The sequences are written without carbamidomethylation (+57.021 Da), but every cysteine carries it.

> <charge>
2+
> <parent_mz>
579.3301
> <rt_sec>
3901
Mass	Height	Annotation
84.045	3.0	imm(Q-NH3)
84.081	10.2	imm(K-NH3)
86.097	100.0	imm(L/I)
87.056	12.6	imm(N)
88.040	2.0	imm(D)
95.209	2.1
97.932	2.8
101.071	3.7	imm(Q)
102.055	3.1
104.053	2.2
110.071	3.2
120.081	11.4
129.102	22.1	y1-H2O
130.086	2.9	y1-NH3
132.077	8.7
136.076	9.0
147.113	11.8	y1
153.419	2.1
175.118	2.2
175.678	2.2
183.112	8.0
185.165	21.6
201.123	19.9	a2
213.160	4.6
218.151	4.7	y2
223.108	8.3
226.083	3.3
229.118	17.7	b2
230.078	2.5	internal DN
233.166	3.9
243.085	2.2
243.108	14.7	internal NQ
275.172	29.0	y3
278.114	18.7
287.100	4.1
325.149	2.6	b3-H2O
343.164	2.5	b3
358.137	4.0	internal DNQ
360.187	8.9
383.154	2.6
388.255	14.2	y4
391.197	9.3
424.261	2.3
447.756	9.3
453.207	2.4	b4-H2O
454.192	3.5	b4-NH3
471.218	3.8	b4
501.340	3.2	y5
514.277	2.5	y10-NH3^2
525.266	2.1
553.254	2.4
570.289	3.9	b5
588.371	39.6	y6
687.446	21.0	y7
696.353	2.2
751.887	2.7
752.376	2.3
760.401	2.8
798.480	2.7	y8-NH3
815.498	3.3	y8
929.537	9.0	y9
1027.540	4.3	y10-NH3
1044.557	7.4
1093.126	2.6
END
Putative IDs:
1) LDNQVSIIGAK (near certain)
Formula: C50H88N14O17
Calculated mass: 1156.6452 Da
Protein: Tropomodulin (NEMVEDRAFT_v1g102755, A7S397)
Position in protein: 283-293
Species: Nematostella vectensis
Precursor neutral mass: 1156.646 Da

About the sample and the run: In terms of species, the sample is from Nematostella vectensis. Enzymatic digestion was performed using trypsin. Run on Q Exactive, fragmented with HCD.